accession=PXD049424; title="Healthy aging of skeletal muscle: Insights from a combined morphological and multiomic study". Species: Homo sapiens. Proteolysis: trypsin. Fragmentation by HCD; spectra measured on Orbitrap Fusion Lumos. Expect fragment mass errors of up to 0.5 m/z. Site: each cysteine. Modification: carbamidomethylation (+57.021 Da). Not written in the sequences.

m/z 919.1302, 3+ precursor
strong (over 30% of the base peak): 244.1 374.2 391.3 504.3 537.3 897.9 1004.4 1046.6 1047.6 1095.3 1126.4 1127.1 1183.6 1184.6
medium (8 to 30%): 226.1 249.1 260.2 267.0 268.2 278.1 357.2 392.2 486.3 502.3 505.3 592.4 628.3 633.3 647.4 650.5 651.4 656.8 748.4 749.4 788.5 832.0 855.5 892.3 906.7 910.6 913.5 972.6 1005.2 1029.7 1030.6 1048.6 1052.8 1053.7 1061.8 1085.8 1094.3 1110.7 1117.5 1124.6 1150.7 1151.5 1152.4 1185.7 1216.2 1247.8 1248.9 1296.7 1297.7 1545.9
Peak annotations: nothing assigned
Sequence: no peptide assigned
Observed mass: 2754.369 Da